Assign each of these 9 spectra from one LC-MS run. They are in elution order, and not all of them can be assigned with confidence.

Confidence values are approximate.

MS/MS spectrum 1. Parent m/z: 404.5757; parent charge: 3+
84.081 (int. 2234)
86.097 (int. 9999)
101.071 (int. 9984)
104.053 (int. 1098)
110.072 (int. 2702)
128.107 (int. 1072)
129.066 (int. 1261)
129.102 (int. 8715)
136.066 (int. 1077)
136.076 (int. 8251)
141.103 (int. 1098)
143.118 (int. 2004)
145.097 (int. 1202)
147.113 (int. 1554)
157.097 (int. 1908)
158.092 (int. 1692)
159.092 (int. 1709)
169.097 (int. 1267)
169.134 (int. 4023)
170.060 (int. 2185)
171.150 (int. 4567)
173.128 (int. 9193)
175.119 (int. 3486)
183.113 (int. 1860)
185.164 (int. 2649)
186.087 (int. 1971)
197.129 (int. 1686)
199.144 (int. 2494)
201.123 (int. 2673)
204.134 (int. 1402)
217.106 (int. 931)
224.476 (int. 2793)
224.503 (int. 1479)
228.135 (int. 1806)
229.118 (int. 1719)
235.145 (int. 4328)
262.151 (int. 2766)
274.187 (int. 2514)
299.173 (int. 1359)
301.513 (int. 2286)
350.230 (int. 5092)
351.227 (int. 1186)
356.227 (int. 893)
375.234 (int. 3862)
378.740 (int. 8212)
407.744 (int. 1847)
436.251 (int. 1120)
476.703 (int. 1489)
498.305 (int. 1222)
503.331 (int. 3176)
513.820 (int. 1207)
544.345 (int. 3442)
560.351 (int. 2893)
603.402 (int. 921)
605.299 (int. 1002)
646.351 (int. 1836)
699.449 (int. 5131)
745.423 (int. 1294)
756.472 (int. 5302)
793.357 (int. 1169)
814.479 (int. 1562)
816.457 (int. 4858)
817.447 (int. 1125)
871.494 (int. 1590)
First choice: (cam)-AGVIDPVKVTR
Certainty: 0.50
Next best: AGVIDPVK(cam)VTR, 0.20; other, 0.30
The doubt is over which residue is modified.
Annotation, assuming the first: y1 175.119, y3 375.234, y4 503.331, y6 699.449, y6^2 350.230, y7 814.479, y7^2 407.744, y9^2 513.820, b1 129.066, b2 186.087, a1 101.071, a2 158.092, immonium K-17 84.081, immonium L/I 86.097

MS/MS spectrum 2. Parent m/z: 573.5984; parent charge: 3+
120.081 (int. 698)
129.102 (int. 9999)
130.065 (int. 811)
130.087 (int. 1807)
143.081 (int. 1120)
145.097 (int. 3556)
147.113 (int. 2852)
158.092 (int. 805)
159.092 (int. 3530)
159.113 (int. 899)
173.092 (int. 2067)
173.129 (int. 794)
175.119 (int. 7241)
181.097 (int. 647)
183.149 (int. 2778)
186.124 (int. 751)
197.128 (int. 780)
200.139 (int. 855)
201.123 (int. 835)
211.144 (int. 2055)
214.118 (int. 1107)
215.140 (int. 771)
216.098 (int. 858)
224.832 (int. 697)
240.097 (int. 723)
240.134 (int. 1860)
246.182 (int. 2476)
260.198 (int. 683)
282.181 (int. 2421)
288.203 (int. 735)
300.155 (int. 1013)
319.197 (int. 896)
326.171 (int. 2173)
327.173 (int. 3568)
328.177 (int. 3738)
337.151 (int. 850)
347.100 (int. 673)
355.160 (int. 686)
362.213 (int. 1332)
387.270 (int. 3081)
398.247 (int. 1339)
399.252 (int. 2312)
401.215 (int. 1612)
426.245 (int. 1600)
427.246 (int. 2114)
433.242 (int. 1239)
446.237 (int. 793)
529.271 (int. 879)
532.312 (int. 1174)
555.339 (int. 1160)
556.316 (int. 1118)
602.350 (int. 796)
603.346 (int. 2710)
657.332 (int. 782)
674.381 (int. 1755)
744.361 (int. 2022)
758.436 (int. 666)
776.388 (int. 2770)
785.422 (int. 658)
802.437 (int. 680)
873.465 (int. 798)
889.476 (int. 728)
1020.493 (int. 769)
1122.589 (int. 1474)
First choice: ADC(cam)VNVDSLSQQPER with an M+1 precursor
Certainty: 0.70
Next best: ADC(cam)VN(deam)VDSLSQQPER, 0.15; other, 0.15
Either deamidation, or the instrument picked a heavier isotope.
Annotation, assuming the first: y1 175.119, y3 401.215, y4 529.271, y5 657.332, y6 744.361, b3 347.100, y1-17 158.092

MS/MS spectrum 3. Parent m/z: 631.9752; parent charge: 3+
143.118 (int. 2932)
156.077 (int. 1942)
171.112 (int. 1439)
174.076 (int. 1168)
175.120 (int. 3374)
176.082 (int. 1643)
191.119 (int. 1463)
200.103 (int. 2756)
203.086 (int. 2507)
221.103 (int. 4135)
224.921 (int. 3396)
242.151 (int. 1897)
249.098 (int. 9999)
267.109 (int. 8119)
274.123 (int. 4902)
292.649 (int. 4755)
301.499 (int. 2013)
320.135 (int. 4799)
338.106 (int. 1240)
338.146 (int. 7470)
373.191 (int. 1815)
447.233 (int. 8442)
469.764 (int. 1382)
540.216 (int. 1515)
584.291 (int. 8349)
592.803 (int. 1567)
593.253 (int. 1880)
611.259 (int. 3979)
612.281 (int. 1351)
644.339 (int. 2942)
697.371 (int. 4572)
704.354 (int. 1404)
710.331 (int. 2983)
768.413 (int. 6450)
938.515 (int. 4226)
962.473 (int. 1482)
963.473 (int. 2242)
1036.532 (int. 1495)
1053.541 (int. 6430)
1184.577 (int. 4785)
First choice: EHAMAAVMN(deam)GIALHGNTR
Certainty: 0.90
Next best: none
Calculated mass: 1892.8985 Da | Explained intensity: 80% | Backbone bonds with an ion: 12 of 17 | Stretches of unproven order: E1-H2, M4-A5, G10-I11, G15-T17
Annotation: y1 175.120, y4 447.233, y5 584.291, y5^2 292.649, y6 697.371, y7 768.413, y9 938.515, y9^2 469.764, y10 1053.541, y11 1184.577, y11^2 592.803, b2 267.109, b3 338.146, b5 540.216, b6 611.259, b7 710.331, y10-17 1036.532, y14-18^2 704.354, b2-18 249.098, b3-18 320.135, b6-18 593.253, int(AV-28) 143.118, int(AV) 171.112, int(AM) 203.086, int(AAV) 242.151, int(AMA) 274.123, int(MAAV) 373.191

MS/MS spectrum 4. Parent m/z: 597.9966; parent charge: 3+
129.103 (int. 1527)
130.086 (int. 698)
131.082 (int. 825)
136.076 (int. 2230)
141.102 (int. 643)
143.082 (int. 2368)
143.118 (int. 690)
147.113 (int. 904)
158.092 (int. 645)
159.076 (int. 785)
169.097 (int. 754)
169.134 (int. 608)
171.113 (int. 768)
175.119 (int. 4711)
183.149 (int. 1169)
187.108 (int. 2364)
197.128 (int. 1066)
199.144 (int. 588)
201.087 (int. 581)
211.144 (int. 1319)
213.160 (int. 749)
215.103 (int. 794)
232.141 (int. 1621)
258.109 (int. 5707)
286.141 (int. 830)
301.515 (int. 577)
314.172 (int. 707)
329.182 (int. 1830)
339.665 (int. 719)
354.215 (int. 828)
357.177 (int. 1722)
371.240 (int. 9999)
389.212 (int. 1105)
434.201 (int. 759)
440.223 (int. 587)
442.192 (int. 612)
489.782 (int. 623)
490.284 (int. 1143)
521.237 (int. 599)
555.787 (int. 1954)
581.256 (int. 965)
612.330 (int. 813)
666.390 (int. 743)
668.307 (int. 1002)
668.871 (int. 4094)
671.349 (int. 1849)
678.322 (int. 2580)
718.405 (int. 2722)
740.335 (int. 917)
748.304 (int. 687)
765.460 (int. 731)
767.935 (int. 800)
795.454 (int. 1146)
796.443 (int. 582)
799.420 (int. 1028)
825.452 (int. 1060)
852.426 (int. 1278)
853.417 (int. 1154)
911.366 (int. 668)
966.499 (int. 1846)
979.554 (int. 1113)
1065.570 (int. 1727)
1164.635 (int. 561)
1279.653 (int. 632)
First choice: AADVVLLPARN(deam)GQDPVR
Certainty: 0.95
Next best: none
Calculated mass: 1790.9639 Da | Explained intensity: 60% | Backbone bonds with an ion: 9 of 16 | Stretches of unproven order: P8-N11, G12-D14, P15-V16
Annotation: y1 175.119, y3 371.240, y6 671.349, y10^2 555.787, y11^2 612.330, y12^2 668.871, y13^2 718.405, y14^2 767.935, y15^2 825.452, b2 143.082, b3 258.109, b4 357.177, y1-17 158.092, y3-17 354.215, a4 329.182, int(PA-28) 141.102, int(PA) 169.097, int(PV-28) 169.134, int(LP-28) 183.149, int(DV-28) 187.108, int(PV) 197.128, int(VV) 199.144, int(LP) 211.144, int(VL) 213.160, int(DV) 215.103, int(ADV) 286.141, int(DVV) 314.172, int(PARN(deam)) 440.223

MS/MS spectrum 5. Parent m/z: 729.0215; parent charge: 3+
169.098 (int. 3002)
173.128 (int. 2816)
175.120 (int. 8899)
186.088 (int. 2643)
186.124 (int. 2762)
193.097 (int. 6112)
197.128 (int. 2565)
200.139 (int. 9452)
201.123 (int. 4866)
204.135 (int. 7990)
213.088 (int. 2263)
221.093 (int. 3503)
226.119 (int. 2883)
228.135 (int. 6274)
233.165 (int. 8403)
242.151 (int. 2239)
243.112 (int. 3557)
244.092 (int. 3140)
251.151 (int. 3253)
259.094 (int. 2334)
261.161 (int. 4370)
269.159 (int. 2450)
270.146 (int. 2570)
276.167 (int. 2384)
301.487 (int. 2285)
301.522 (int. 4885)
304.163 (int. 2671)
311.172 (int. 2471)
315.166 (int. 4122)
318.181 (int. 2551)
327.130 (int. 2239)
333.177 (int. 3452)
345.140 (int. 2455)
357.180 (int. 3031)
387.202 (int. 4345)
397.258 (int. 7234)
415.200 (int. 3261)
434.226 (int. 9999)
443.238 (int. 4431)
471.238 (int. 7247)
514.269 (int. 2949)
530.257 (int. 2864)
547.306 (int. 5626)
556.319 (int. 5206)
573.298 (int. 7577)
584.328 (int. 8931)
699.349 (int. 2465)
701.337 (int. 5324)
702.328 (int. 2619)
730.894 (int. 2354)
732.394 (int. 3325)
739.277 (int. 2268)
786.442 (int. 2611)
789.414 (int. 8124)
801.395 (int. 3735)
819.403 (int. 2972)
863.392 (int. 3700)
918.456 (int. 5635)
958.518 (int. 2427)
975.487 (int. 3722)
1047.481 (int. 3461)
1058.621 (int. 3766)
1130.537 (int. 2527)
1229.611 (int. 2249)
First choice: LFGSPPGYVGYEEGGQLTEK(cam)
Certainty: 0.70
Next best: LFGSPPGYVGYEEGGQLTE(cam)K, 0.05; other, 0.25
The doubt is over which residue is modified.
Annotation, assuming the first: y1 204.135, y2 333.177, y3 434.226, y4 547.306, y6 732.394, y7 789.414, y9 1047.481, b2 261.161, b3 318.181, b8 819.403, b9 918.456, b10 975.487, y1-18 186.124, y2-18 315.166, b4-18 387.202, b8-18 801.395, a2 233.165, int(EGG) 244.092, int(PPGY) 415.200, int(PPGYV) 514.269

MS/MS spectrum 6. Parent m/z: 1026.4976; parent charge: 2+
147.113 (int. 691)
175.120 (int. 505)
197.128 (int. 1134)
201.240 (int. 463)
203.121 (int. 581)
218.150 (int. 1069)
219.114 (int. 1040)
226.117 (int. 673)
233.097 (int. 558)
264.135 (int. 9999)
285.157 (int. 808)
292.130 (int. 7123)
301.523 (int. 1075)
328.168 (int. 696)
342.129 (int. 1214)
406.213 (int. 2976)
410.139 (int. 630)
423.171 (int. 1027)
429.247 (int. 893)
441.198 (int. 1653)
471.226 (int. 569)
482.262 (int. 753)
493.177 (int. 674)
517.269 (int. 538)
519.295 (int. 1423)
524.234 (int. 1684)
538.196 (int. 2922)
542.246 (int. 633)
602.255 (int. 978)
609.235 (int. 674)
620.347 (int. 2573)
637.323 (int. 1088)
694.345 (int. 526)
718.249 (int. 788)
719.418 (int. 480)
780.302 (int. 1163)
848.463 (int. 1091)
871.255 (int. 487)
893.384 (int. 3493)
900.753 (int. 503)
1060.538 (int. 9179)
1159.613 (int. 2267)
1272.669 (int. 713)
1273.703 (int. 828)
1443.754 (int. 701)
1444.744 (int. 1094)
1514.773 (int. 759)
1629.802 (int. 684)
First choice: (cam)-AYMDAGNLVPDEVTIGMAK
Certainty: 0.75
Next best: other, 0.25
Annotation: y1 147.113, y2 218.150, y4 406.213, y5 519.295, y6 620.347, y7 719.418, y8 848.463, y10 1060.538, y11 1159.613, y12 1272.669, y14 1443.754, y15 1514.773, y16 1629.802, b2 292.130, b3 423.171, b4 538.196, b5 609.235, b7 780.302, b8 893.384, a2 264.135, int(VP) 197.128, int(GNL) 285.157, int(PDE) 342.129, int(YMD) 410.139, int(VPDE) 441.198, int(PDEVT) 542.246

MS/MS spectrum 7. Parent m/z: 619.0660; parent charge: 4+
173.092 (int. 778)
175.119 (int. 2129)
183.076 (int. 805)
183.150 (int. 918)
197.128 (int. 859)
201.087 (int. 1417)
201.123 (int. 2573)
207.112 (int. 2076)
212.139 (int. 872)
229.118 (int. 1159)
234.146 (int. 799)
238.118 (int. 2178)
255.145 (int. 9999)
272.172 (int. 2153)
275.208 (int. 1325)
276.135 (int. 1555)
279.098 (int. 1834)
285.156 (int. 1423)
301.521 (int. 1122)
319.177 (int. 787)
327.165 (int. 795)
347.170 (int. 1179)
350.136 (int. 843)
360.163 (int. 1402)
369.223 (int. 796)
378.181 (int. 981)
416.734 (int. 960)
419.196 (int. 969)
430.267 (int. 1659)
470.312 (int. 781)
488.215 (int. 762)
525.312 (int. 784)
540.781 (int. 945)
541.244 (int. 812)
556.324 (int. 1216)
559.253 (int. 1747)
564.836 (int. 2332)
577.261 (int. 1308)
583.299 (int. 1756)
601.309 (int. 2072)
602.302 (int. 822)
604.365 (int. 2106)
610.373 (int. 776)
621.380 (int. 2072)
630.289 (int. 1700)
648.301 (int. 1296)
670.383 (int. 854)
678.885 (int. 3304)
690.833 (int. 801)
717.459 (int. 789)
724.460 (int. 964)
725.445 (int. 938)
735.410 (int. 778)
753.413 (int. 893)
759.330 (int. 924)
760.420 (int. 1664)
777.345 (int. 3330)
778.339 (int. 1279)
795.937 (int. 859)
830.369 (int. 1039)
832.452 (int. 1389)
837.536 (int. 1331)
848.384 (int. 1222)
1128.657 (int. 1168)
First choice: N(deam)HENVKDPLEGFLFPAAYPVSK
Certainty: 0.30
Next best: NHENVKDPLEGFLFPAAYPVSK with an M+1 precursor, 0.15; NHEN(deam)VKDPLEGFLFPAAYPVSK, 0.15; other, 0.40
Either deamidation, or the instrument picked a heavier isotope.
Annotation, assuming the first: y2 234.146, y4 430.267, y7 735.410, y8 832.452, y8^2 416.734

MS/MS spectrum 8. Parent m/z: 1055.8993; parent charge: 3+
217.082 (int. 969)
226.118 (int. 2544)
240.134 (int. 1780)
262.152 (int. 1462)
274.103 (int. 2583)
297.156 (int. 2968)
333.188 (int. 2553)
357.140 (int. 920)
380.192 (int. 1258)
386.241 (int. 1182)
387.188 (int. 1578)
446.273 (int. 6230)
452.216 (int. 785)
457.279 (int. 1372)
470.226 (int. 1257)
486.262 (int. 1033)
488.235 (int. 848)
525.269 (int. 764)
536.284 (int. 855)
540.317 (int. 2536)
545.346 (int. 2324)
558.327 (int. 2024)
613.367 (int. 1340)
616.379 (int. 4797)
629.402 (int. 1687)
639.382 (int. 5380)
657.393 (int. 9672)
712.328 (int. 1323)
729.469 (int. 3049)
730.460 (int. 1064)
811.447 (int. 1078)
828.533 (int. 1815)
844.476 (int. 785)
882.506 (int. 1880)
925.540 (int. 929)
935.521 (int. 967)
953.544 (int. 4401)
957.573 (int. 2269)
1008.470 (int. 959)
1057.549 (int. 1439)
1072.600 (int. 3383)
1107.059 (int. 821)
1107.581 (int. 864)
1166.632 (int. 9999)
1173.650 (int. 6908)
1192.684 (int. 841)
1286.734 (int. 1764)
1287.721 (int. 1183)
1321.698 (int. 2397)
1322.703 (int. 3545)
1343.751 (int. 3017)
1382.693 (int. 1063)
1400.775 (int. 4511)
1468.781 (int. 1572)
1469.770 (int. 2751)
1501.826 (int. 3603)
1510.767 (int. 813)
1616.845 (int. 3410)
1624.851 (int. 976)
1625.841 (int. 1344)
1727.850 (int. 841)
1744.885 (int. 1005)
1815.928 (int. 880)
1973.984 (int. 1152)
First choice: AAK(me)TATVPQAPAAGTAQDTGGLTDEVIAVLASR
Certainty: 0.85
Next best: other, 0.15
Calculated mass: 3164.6677 Da | Explained intensity: 68% | Backbone bonds with an ion: 23 of 32 | Stretches of unproven order: A1-T4, P8-Q9, P11-A13, G14-T15, A16-Q17, S32-R33
Annotation: y2 262.152, y3 333.188, y4 446.273, y5 545.346, y6 616.379, y7 729.469, y8 828.533, y9 957.573, y10 1072.600, y11 1173.650, y12 1286.734, y13 1343.751, y14 1400.775, y15 1501.826, y16 1616.845, y18 1815.928, b4 386.241, b5 457.279, b6 558.327, b7 657.393, b9 882.506, b10 953.544, b13 1192.684, b6-18 540.317, b7-18 639.382, b10-18 935.521, a7 629.402, int(DT) 217.082, int(PQ) 226.118, int(APA) 240.134, int(DTG) 274.103, int(PQA) 297.156, int(GLTD) 387.188, int(PQAPAA) 536.284

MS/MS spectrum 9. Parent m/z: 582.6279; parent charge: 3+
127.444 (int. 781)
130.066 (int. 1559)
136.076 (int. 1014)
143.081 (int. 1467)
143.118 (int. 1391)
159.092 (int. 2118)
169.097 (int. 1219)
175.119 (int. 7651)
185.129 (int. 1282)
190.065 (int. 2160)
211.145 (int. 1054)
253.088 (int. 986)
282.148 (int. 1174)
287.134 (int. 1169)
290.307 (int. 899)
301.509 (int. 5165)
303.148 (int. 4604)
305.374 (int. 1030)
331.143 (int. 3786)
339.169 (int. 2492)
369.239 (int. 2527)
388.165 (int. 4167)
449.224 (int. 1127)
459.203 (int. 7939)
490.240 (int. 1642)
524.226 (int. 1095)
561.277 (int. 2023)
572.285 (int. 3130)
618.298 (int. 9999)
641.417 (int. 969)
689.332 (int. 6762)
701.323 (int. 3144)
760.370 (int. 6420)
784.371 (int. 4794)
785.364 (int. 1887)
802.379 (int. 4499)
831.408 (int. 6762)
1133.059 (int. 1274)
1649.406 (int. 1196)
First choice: (cam)-C(cam)LGALETLAAAGAWER
Certainty: 0.75
Next best: other, 0.25
Annotation: y1 175.119, y3 490.240, y4 561.277, y5 618.298, y6 689.332, y7 760.370, y8 831.408, b2 331.143, b3 388.165, b4 459.203, b5 572.285, b6 701.323, b7 802.379, y2-17 287.134, b7-18 784.371, a1 190.065, a2 303.148, int(AA) 143.081, int(AL) 185.129, immonium W 159.092

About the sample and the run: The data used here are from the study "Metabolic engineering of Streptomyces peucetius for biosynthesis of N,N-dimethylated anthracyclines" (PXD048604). The sample was prepared from Streptomyces peucetius subsp. caesius. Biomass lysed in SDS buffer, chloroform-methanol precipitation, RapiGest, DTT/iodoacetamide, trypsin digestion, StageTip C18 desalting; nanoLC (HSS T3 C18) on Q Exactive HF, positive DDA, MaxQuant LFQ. Proteolysis: trypsin. Spectra were acquired by HCD fragmentation; the instrument was Q Exactive HF.